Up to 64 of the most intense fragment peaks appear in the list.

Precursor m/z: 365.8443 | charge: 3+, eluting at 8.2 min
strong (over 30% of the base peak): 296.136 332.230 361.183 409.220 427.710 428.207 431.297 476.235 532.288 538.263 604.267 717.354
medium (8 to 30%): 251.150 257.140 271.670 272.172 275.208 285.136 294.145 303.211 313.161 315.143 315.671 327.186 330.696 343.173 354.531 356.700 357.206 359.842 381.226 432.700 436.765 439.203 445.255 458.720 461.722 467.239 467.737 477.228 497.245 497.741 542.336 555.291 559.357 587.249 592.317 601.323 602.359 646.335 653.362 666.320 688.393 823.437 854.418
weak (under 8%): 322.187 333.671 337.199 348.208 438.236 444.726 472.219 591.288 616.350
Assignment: GSPHLQDEGR
Conf.: 0.99
Modified residues: none
Elemental formula: C44H70N16O17
Calculated mass: 1094.5105 Da
Error: +0.5 ppm
Bond coverage: 6 of 9
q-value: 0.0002
Annotated peaks: 361.183 (y3) | 604.267 (y5) | 717.354 (y6) | 854.418 (y7) | 427.710 (y7²⁺) | 476.235 (y8²⁺) | 432.700 (b8²⁺) | 343.173 (y3-H2O) | 587.249 (y5-NH3) | 467.239 (y8-H2O²⁺) | 359.842 (prec-H2O³⁺) | 591.288 (internal PHLQD)

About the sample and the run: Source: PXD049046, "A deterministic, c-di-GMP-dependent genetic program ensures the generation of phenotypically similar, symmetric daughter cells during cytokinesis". Material from Myxococcus xanthus was analysed. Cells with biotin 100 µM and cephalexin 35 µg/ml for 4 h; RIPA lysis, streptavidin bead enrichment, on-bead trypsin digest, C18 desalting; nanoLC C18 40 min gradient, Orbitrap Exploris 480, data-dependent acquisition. Experimental condition: material: cells; treatment: biotin 100 µM and cephalexin 35 µg/ml; time: 4 h; medium: 1% CTT liquid medium; extract: streptavidin enrichment of biotinylated proteins, on-bead tryptic digest. Digestion: trypsin. Instrument = Orbitrap Exploris 480; fragmentation = HCD.